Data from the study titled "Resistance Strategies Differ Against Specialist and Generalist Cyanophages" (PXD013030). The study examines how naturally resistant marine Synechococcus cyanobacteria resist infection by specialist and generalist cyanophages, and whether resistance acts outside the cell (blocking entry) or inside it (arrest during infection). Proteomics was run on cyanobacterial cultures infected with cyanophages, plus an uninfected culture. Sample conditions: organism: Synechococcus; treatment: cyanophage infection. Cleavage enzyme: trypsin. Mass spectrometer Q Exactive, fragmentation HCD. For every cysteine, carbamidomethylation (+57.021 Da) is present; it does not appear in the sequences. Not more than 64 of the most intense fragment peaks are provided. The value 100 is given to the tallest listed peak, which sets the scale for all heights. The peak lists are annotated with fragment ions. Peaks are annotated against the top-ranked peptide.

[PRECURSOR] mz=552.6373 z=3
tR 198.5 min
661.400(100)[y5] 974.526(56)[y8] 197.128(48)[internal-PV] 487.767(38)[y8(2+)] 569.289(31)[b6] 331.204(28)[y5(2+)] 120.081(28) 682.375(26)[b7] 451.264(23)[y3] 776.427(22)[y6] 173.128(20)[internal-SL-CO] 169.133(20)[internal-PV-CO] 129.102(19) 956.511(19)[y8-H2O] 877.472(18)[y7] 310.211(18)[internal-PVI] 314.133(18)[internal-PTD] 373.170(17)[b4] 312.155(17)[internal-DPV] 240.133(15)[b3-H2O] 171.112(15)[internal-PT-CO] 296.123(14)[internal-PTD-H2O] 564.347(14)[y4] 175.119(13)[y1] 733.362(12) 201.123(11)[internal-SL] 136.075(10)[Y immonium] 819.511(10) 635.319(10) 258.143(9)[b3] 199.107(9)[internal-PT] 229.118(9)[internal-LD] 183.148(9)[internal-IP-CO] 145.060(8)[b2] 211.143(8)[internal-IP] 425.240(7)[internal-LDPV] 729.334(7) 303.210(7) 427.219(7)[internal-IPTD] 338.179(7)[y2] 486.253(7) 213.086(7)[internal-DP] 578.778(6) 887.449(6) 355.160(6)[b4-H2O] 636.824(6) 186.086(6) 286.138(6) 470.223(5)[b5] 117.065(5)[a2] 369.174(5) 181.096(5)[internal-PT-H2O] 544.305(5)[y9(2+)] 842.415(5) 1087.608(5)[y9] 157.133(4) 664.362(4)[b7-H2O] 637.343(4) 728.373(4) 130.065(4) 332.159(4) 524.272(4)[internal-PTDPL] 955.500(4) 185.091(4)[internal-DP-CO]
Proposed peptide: GSLDPVIPTDPLIYR, 0.99
Modified residues: none; Molecular formula: C76H122N18O23; Calculated monoisotopic mass: 1654.8930 Da; Precursor mass error: -1.8 ppm; Bond coverage: 13 of 14; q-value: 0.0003; Order not fixed by the main ion series: G1-S2